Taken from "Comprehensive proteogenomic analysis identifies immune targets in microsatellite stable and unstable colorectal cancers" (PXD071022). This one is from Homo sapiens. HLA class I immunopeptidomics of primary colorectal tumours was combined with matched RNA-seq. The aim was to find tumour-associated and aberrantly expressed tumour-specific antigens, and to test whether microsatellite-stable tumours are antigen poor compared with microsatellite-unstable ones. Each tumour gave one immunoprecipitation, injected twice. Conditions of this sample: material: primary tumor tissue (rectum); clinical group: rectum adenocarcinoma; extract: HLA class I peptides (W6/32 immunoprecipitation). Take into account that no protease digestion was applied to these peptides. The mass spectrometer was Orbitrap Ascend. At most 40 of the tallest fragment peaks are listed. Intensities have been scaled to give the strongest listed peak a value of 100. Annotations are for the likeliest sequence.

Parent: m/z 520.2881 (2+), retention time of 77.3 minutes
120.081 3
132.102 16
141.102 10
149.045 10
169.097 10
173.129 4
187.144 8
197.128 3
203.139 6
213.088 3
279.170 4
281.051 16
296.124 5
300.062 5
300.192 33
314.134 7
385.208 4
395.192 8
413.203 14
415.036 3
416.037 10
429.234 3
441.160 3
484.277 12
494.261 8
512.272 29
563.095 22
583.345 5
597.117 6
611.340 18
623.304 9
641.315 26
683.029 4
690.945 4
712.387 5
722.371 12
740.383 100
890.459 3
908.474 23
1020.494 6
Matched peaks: b7 (740.38), y3 (300.19), b5 (512.27), internal-PDTVVE (641.32), b9 (908.47), b6 (611.34), y1 (132.10), b4 (413.20), b7-18 (722.37), a5 (484.28), internal-PA (169.10), internal-PA-28 (141.10), b4-18 (395.19), b5-18 (494.26), internal-PDT (314.13), y2 (203.14), a7 (712.39), internal-PDT-18 (296.12), a6 (583.35), a4 (385.21), b2 (197.13), internal-PD (213.09), b9-18 (890.46), y4 (429.23)
Candidates:
- VPDTVVEPAL (confidence 0.98)
Modified residues: none
Chemical formula: C47H78N10O16
Theoretical neutral mass: 1038.5597 Da
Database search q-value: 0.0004
Species: Homo sapiens
Precursor neutral mass: 1038.562 Da
Order not fixed by the main ion series: V1-P2, D3-T4